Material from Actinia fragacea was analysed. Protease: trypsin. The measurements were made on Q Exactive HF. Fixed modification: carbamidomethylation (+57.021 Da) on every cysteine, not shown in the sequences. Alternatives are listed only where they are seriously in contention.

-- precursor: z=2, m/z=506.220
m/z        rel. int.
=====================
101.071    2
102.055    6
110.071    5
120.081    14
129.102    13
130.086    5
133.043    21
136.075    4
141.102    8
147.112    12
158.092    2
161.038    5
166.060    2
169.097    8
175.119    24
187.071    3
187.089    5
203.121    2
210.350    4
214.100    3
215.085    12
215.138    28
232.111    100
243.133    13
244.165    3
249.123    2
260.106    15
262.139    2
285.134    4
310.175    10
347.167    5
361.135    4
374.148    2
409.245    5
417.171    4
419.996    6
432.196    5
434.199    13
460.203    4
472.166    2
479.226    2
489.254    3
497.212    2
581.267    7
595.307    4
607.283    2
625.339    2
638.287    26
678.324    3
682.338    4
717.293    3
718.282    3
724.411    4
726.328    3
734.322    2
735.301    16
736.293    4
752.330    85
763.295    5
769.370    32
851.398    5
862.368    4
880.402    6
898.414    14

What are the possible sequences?
CVNGFSGDR
Match probability: 0.99

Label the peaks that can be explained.
120.08 = Imm-F | 133.04 = a_1 | 158.09 = y_1-NH3 | 175.12 = y_1 | 232.11 = a_2 | 260.11 = b_2 | 347.17 = y_3 | 374.15 = b_3 | 417.17 = y_4-NH3 | 434.20 = y_4 | 497.21 = precursor-H2O²⁺ | 581.27 = y_5 | 638.29 = y_6 | 734.32 = y_7-H2O | 735.30 = y_7-NH3 | 752.33 = y_7 | 851.40 = y_8